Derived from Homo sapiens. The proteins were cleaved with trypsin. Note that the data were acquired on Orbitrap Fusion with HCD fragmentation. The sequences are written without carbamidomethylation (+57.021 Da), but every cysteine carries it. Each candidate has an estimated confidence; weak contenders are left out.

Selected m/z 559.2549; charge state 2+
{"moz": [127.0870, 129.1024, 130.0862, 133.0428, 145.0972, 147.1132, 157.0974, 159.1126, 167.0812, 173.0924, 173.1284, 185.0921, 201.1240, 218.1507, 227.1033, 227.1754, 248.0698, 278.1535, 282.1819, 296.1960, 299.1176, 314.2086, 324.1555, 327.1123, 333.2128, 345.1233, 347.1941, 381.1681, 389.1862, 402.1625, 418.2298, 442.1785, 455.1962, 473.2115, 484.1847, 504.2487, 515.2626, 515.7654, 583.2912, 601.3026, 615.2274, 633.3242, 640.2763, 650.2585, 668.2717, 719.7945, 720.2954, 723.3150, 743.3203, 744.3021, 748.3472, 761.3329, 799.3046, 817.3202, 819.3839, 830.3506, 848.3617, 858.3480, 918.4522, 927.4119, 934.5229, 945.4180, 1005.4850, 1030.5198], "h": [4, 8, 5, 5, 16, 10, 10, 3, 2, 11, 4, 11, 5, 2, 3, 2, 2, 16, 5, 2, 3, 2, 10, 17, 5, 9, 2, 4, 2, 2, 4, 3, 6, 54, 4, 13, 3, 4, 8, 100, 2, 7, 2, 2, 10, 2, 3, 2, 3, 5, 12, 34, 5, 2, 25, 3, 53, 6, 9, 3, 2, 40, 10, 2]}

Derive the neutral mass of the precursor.
1116.495 Da, calculated as (m/z − 1.00728) × 2.

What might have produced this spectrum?
ATPSCPPEMK, probability 0.99

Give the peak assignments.
y1-H2O 129.1024 | y1-NH3 130.0862 | C(cam) immonium 133.0428 | a2 145.0972 | y1 147.1132 | internal-PS-CO 157.0974 | internal-PS-H2O 167.0812 | b2 173.0924 | internal-PS 185.0921 | internal-PE 227.1033 | internal-SC 248.0698 | y2 278.1535 | internal-PPE 324.1555 | internal-PSC-H2O 327.1123 | internal-PSC 345.1233 | y6(2+) 381.1681 | y3-H2O 389.1862 | internal-PSCP 442.1785 | internal-PPEM 455.1962 | y8(2+) 473.2115 | internal-CPPE 484.1847 | y4 504.2487 | y5-H2O 583.2912 | y5 601.3026 | internal-PSCPPE 668.2717 | y6-H2O 743.3203 | y6-NH3 744.3021 | y6 761.3329 | y7-H2O 830.3506 | y7 848.3617 | y8-H2O 927.4119 | y8 945.4180

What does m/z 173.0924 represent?
The m/z 173.0924 peak is b2, meaning the first 2 residues (AT), charge 1+.